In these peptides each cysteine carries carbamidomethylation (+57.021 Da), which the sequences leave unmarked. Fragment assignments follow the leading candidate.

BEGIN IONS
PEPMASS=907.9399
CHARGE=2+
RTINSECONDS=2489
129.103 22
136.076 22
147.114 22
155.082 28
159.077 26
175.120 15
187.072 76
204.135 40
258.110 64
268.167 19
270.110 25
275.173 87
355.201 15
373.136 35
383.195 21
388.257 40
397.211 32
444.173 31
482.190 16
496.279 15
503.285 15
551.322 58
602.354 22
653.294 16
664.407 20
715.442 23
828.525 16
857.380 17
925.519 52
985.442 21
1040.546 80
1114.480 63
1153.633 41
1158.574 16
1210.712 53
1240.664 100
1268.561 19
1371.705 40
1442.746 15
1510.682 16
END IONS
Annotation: 1240.664 is y12+ | 275.173 is y3+ | 1040.546 is y10+ | 187.072 is b2+ | 258.110 is b3+ | 551.322 is y5+ | 925.519 is y9+ | 1153.633 is y11+ | 1371.705 is y13+ | 204.135 is y2+ | 388.257 is y4+ | 373.136 is b4+ | 444.173 is b5+ | 159.077 is a2+ | 129.103 is y1-H2O+ | 136.076 is Y immonium | 147.114 is y1+ | 664.407 is y6+ | 1442.746 is y14+
Sequence: GEADAMSLDGGFIYIAGK
Match confidence: 99%
Competing matches: -
Mods: none | Chemical formula: C80H123N19O27S | Explained intensity: 64% | Cleavages seen: 14 of 17 | Residues the ladder does not order: G1-E2, G10-F12

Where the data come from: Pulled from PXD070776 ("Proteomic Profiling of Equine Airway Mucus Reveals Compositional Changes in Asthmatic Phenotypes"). The sample was taken from Equus caballus. Alcian Blue precipitation of mucus from cell-free BALF, resolubilisation, dialysis, FASP with Lys-C/trypsin digestion, C18 StageTip desalting; nano-LC (PepMap C18, 50 cm) on Q Exactive HF, data-dependent top-15, label-free quantification. Sample conditions: material: airway mucus from bronchoalveolar lavage fluid; extract: Alcian Blue precipitated mucus pellet, FASP tryptic digest. The protease here was trypsin. The spectra come from Q Exactive HF, and fragmentation was by HCD.